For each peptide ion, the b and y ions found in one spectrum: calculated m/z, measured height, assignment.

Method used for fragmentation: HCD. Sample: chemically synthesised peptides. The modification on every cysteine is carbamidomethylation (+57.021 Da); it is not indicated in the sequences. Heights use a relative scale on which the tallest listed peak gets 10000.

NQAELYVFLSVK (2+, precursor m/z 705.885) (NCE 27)
147.113 [500] "y1"
243.109 [10000] "b2"
246.181 [400] "y2"
314.146 [3701] "b3"
333.213 [1700] "y3"
443.188 [2300] "b4"
446.297 [1100] "y4"
556.273 [800] "b5"
593.366 [2500] "y5"
648.864 [200] "y11++"
692.434 [2700] "y6"
719.336 [300] "b6"
818.404 [200] "b7"
855.497 [5898] "y7"
965.473 [100] "b8"
968.582 [4399] "y8"
1097.624 [5298] "y9"
1168.661 [9600] "y10"

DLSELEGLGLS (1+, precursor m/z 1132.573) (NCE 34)
219.134 [811] "y2"
229.118 [6353] "b2"
276.155 [676] "y3"
316.150 [3918] "b3"
389.239 [540] "y4"
445.193 [10000] "b4"
446.261 [676] "y5"
558.277 [5405] "b5"
575.304 [1081] "y6"
687.320 [2297] "b6"
688.388 [540] "y7"
744.341 [6758] "b7"
857.425 [1351] "b8"
914.447 [2162] "b9"
1027.531 [270] "b10"

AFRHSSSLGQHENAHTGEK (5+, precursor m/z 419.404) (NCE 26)
147.113 [6152] "y1"
217.616 [577] "y4++"
256.640 [3845] "b4++"
300.156 [3076] "b5++"
321.664 [769] "y6++"
333.177 [3845] "y3"
341.493 [1923] "y9+++"
343.672 [1923] "b6++"
375.214 [769] "b3"
378.685 [2307] "y7++"
387.188 [3462] "b7++"
403.187 [769] "y11+++"
403.535 [2115] "b11+++"
434.225 [10000] "y4"
440.881 [961] "y12+++"
443.207 [961] "y8++"
443.730 [961] "b8++"
446.550 [2115] "b12+++"
469.892 [2307] "y13+++"
472.241 [2500] "b9++"
484.564 [2693] "b13+++"
498.903 [961] "y14+++"
508.243 [4807] "b14+++"
511.736 [5576] "y9++"
512.273 [3269] "b4"
536.270 [2693] "b10++"
604.276 [4424] "y11++"
642.321 [961] "y6"
660.818 [2500] "y12++"
704.334 [1154] "y13++"
726.342 [2500] "b13++"
756.363 [961] "y7"
761.861 [1154] "b14++"

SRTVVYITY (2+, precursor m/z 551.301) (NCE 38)
182.081 [7202] "y1"
244.140 [400] "b2"
283.129 [4600] "y2"
444.257 [1000] "b4"
460.764 [200] "b8++"
543.325 [4900] "b5"
658.345 [200] "y5"
706.388 [10000] "b6"
819.472 [2400] "b7"
920.520 [500] "b8"

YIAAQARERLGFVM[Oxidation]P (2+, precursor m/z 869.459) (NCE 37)
116.071 [5601] "y1"
263.106 [1700] "y2"
277.155 [10000] "b2"
348.192 [6401] "b3"
419.229 [1100] "b4"
530.288 [3101] "b9++"
547.287 [500] "b5"
615.341 [1500] "b11++"
688.875 [3701] "b12++"
738.410 [3401] "b13++"
774.426 [1500] "b7"
811.927 [1700] "b14++"
903.468 [1400] "b8"
1059.569 [500] "b9"

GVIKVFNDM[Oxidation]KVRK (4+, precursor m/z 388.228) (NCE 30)
147.113 [1700] "y1"
157.097 [1899] "b2"
265.692 [200] "y4++"
270.181 [100] "b3"
303.214 [1200] "y2"
339.210 [2500] "y5++"
384.878 [200] "y9+++"
396.723 [400] "y6++"
402.282 [1600] "y3"
416.565 [200] "b11+++"
427.576 [2000] "y10+++"
453.745 [1801] "y7++"
465.271 [1400] "y11+++"
497.345 [300] "b5"
527.279 [4900] "y8++"
530.377 [1200] "y4"
576.813 [10000] "y9++"
640.861 [4900] "y10++"
677.413 [700] "y5"
697.403 [100] "y11++"
792.440 [400] "y6"
906.483 [800] "y7"
1053.551 [500] "y8"

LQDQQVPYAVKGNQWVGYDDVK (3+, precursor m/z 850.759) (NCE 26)
147.113 [400] "y1"
242.150 [2900] "b2"
246.181 [1300] "y2"
357.177 [900] "b3"
361.208 [400] "y3"
476.235 [300] "y4"
485.235 [600] "b4"
613.294 [900] "b5"
639.298 [100] "y5"
696.320 [1500] "y6"
704.846 [700] "y12++"
712.362 [1400] "b6"
754.381 [400] "y13++"
789.899 [400] "y14++"
795.388 [700] "y7"
871.431 [200] "y15++"
919.957 [10000] "y16++"
969.491 [2200] "y17++"
972.479 [100] "b8"
981.468 [600] "y8"
1033.521 [900] "y18++"
1043.516 [200] "b9"
1097.550 [700] "y19++"
1109.526 [200] "y9"
1155.063 [3899] "y20++"
1280.591 [900] "y11"
1408.686 [500] "y12"
1838.907 [300] "y16"

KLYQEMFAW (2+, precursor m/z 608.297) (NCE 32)
205.097 [10000] "y1"
242.186 [400] "b2"
276.134 [3701] "y2"
405.250 [500] "b3"
423.203 [300] "y3"
533.308 [400] "b4"
662.351 [2100] "b5"
793.391 [3701] "b6"
940.460 [2900] "b7"
1011.497 [2900] "b8"

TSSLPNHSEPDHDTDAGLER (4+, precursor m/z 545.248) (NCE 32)
175.119 [1200] "y1"
189.087 [3701] "b2"
276.119 [300] "b3"
304.162 [200] "y2"
417.246 [200] "y3"
474.267 [1300] "y4"
507.236 [2200] "y9++"
526.897 [1200] "y14+++"
545.304 [6201] "y5"
564.749 [200] "y10++"
564.912 [900] "y15+++"
568.908 [400] "b16+++"
583.260 [100] "b11++"
597.263 [10000] "y16+++"
613.276 [2800] "y11++"
634.957 [1300] "y17+++"
660.331 [1700] "y6"
663.968 [1801] "y18+++"
692.979 [2000] "y19+++"
721.313 [1899] "y13++"
761.379 [2800] "y7"
789.843 [2500] "y14++"
846.864 [1000] "y15++"
852.858 [200] "b16++"
876.406 [2500] "y8"
895.390 [4399] "y16++"
1013.465 [600] "y9"
1128.492 [200] "y10"
1225.544 [800] "y11"
1441.619 [100] "y13"